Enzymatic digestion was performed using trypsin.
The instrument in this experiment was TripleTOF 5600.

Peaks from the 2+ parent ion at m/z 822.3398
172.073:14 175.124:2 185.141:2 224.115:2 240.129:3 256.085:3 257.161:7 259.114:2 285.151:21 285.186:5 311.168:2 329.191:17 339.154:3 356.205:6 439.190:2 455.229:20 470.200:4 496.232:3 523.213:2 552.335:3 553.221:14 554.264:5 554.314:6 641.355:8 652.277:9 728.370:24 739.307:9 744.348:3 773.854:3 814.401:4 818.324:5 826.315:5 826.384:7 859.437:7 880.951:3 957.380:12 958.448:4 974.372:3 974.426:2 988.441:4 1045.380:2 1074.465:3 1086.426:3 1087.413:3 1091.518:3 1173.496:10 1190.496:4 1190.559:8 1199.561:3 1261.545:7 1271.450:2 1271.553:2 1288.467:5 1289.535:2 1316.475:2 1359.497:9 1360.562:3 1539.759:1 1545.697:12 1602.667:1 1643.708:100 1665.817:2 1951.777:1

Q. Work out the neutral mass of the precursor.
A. Multiplying (m/z − 1.00728) by 2 gives a neutral mass of 1642.665 Da.

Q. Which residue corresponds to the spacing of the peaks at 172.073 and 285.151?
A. Observed difference: 113.078. Matching residue: leucine or isoleucine (L/I). Residue mass: 113.084.

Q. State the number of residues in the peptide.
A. Length: 16 residues.

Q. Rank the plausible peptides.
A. GNLADSEMSSVGS[Phospho]PGR - confident

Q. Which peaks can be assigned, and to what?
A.
329.191: y3
553.221: y5
652.277: y6
739.307: y7
957.380: y9
1086.426: y10
1288.467: y12
1359.497: y13
172.073: b2
285.151: b3
818.324: b8
455.229: y5-H3PO4
554.314: y6-H3PO4
728.370: y8-H3PO4
470.200: y9-H2O(2+)
988.441: y10-H3PO4
1190.496: y12-H3PO4
1271.450: y12-NH3
1261.545: y13-H3PO4
974.372: b10-H2O
257.161: a3

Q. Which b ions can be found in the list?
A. b2, b3 and b8.